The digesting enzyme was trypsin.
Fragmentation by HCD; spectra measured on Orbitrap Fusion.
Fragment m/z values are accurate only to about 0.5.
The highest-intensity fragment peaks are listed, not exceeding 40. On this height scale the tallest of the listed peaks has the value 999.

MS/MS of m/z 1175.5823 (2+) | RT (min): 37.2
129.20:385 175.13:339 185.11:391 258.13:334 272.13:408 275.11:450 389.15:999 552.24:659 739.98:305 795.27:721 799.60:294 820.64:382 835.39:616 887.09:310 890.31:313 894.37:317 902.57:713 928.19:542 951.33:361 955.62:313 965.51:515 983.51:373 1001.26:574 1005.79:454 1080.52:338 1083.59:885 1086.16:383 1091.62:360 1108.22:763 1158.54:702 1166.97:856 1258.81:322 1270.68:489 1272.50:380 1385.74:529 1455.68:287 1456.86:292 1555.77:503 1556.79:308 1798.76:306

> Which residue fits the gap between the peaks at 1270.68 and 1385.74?
They sit 115.06 apart, and that matches aspartate (D) (residue mass 115.03).

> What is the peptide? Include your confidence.
- AISLSGEAQSGRIDAVNEYNQK, probability 99%

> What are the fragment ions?
185.11 -> b2; 258.13 -> y2-NH3; 272.13 -> b3; 275.11 -> y2; 389.15 -> y3; 552.24 -> y4; 795.27 -> y6; 835.39 -> b17²⁺; 894.37 -> y7; 965.51 -> y8; 983.51 -> y18²⁺ or b11-H2O; 1080.52 -> y9; 1083.59 -> y20²⁺; 1270.68 -> b13; 1385.74 -> b14; 1456.86 -> b15; 1555.77 -> b16; 1556.79 -> b16 M+1; 1798.76 -> b18

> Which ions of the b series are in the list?
b2, b3, b13, b14, b15, b16, b17 and b18.

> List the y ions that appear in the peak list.
y2, y3, y4, y6, y7, y8, y9 and y20.

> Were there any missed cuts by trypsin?
Yes: after R12 (1 in all).